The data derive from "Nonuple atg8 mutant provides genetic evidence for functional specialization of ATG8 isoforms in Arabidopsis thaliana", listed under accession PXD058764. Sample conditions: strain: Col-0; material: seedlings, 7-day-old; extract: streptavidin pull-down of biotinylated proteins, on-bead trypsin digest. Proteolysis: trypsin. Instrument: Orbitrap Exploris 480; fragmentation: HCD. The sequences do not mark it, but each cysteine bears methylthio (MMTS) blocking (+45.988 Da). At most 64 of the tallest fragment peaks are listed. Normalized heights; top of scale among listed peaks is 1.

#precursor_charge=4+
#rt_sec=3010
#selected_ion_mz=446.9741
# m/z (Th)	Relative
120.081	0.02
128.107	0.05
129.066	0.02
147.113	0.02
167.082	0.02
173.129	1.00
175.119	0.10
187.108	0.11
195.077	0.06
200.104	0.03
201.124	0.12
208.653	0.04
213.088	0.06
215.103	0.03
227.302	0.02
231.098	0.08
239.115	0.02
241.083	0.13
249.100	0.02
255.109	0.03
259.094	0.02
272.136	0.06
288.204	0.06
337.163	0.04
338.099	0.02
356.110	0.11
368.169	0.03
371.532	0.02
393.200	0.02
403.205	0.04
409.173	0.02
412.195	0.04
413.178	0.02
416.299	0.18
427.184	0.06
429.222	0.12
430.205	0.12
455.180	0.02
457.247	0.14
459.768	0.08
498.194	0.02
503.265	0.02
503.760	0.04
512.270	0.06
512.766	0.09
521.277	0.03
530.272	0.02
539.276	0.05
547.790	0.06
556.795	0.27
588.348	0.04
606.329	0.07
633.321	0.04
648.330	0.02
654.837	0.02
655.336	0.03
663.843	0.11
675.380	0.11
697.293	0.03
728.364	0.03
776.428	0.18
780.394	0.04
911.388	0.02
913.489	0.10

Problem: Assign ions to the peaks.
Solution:
mz,ion
173.129,a2
556.795,y10++
416.299,y3
776.428,y7
457.247,y8++
241.083,internal-EE-H2O
201.124,b2
187.108,internal-DV-CO
663.843,y12++
675.380,y6
913.489,y8
512.766,y9-NH3++
231.098,internal-EE-CO
606.329,y11++
547.790,y10-H2O++
512.270,y9-H2O++
208.653,y3++
588.348,y5
337.163,internal-AQH
521.277,y9++
200.104,internal-AQ
215.103,internal-DV
655.336,y12-NH3++
728.364,y13++
239.115,internal-HT
259.094,internal-EE
654.837,y12-H2O++
371.532,y10+++
147.113,y1

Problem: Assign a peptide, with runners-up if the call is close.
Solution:
- SIEEDVAQHTSGDLRK, 99%